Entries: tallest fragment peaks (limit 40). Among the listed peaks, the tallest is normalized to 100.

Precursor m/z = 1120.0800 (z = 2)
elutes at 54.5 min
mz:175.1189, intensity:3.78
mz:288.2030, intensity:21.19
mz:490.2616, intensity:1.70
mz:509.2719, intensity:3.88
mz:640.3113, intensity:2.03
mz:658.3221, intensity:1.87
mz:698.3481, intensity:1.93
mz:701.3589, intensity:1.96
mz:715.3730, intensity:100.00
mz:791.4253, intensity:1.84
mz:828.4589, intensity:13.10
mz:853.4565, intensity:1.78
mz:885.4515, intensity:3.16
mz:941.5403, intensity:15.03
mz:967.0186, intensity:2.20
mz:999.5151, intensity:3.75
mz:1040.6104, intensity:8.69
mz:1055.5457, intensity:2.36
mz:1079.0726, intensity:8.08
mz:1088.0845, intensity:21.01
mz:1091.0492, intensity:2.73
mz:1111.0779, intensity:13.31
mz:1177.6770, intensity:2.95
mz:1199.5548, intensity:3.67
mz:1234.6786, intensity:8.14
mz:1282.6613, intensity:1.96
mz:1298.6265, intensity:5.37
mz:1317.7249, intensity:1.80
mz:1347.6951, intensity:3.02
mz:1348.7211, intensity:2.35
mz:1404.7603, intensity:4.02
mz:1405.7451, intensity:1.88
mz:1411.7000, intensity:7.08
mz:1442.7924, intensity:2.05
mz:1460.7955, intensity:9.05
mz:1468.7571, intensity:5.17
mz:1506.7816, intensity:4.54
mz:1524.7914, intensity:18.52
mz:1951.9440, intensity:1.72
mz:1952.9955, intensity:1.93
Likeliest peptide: ELGGLGMLSM(+15.99)GHVLIPQSDLR - firm
Elemental formula: C96H163N27O30S2 | Monoisotopic mass: 2238.1501 Da | Error: -2.1 ppm | Intensity explained: 89% | Backbone bonds with an ion: 12 of 20 | From protein: Pre-mRNA-processing-splicing factor 8 (PRPF8, Q6P2Q9) | Residues: 1321-1341 | Stretches of unproven order: E1-L5, G6-M7, S9-M10, P16-Q17, S18-D19
Peak assignments: [(715.37, "y6"), (288.20, "y2"), (1088.08, "parent-CH4SO^2"), (1524.79, "b15"), (941.54, "y8"), (1111.08, "parent-H2O^2"), (828.46, "y7"), (1460.80, "b15-CH4SO"), (1040.61, "y9"), (1234.68, "y11"), (1411.70, "b14"), (1298.63, "b13"), (1468.76, "y13"), (1506.78, "b15-H2O"), (1404.76, "y13-CH4SO"), (509.27, "b6-H2O"), (175.12, "y1"), (1199.55, "b12"), (885.45, "y16^2"), (1177.68, "y10"), (640.31, "b7-H2O"), (698.35, "y6-NH3"), (658.32, "b7"), (791.43, "y14^2"), (1317.72, "y12-CH4SO"), (853.46, "y16-CH4SO^2"), (1951.94, "b19"), (490.26, "y4")]

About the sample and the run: Taxon: Homo sapiens. Proteolytic enzyme: trypsin. The fragmentation method was HCD.